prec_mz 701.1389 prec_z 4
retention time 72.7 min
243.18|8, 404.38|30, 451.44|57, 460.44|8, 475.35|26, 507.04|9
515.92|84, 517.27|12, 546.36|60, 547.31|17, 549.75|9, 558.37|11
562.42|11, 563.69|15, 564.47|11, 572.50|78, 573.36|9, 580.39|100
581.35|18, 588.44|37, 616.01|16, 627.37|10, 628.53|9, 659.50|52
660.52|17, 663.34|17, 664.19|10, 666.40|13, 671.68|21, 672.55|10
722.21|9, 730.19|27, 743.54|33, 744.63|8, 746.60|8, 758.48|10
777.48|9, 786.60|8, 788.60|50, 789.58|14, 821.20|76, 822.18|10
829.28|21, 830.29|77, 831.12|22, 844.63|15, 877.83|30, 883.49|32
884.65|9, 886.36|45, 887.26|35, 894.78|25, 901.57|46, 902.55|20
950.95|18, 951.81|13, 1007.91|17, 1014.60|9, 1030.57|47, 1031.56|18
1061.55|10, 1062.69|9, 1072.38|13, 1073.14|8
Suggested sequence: (itraq8)-VAALENQISEVSELLGTYEK(itraq8) (prob. 0.99)
PTMs: an iTRAQ 8-plex tag on the N-terminus and an iTRAQ 8-plex tag on K20 | Measured neutral mass: 2800.526 Da | Order not shown by the fragments: N6-Q7, S12-L14
Marked peaks:
243.18|8 (?), 404.38|30 (b1), 451.44|57 (y1), 460.44|8 (?), 475.35|26 (b2), 507.04|9 (?)
515.92|84 (?), 517.27|12 (?), 546.36|60 (b3), 547.31|17 (b3 iso1), 549.75|9 (?), 558.37|11 (?)
562.42|11 (y2-H2O), 563.69|15 (?), 564.47|11 (?), 572.50|78 (?), 573.36|9 (?), 580.39|100 (y2)
581.35|18 (y2 iso1), 588.44|37 (?), 616.01|16 (?), 627.37|10 (?), 628.53|9 (?), 659.50|52 (b4)
660.52|17 (b4 iso1), 663.34|17 (?), 664.19|10 (?), 666.40|13 (?), 671.68|21 (?), 672.55|10 (?)
722.21|9 (y10²⁺), 730.19|27 (b11²⁺), 743.54|33 (y3), 744.63|8 (y3 iso1), 746.60|8 (?), 758.48|10 (?)
777.48|9 (?), 786.60|8 (y11²⁺), 788.60|50 (b5), 789.58|14 (b5 iso1), 821.20|76 (?), 822.18|10 (?)
829.28|21 (?), 830.29|77 (y12²⁺), 831.12|22 (?), 844.63|15 (y4), 877.83|30 (?), 883.49|32 (?)
884.65|9 (?), 886.36|45 (y13²⁺), 887.26|35 (?), 894.78|25 (b14²⁺), 901.57|46 (y5), 902.55|20 (?)
950.95|18 (b15²⁺ or y14²⁺), 951.81|13 (?), 1007.91|17 (y15²⁺), 1014.60|9 (y6), 1030.57|47 (?), 1031.56|18 (?)
1061.55|10 (?), 1062.69|9 (?), 1072.38|13 (y16²⁺), 1073.14|8 (?)

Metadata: Organism(s): Rattus rattus. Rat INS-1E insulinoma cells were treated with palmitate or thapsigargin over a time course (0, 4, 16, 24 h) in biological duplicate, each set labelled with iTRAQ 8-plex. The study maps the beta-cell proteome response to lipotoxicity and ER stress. Recorded for this sample: material: INS-1E insulinoma cells; strain: INS-1E. Cleavage enzyme: trypsin. The peptide ions were fragmented by CID; the mass spectrometer was LTQ Orbitrap Velos. Fragment masses are of low resolution, good to about 0.5 m/z.